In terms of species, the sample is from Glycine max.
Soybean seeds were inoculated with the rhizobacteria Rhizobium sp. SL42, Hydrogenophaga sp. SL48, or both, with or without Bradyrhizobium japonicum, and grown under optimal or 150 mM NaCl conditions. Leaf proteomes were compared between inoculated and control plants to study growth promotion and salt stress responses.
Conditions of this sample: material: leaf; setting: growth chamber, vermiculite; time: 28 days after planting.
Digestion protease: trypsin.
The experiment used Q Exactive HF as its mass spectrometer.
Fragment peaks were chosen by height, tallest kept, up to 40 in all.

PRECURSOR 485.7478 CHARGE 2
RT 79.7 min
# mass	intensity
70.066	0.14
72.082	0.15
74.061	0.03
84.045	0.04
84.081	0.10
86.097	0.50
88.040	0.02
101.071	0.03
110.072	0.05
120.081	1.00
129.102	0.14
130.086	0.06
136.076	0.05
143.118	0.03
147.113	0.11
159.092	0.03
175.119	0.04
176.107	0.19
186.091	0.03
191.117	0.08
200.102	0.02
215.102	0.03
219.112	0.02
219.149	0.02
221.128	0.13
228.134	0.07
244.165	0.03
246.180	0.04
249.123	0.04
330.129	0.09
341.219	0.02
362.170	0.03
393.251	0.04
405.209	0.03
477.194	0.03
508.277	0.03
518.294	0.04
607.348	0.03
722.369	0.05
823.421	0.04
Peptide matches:
#1 FTDVDFVK | confident
Monoisotopic mass: 969.4807 Da; Precursor mass error: +0.3 ppm; Precursor neutral mass: 969.481 Da
Marked peaks: y1 (147.113) | y2 (246.180) | y3 (393.251) | y4 (508.277) | y5 (607.348) | y6 (722.369) | y7 (823.421) | b2 (249.123) | y1-18 (129.102) | y1-17 (130.086) | a2 (221.128) | int. DV (215.102) | int. DVD (330.129) | int. VDF (362.170) | immonium V (72.082) | immonium T (74.061) | immonium K-17 (84.081) | immonium D (88.040) | immonium F (120.081)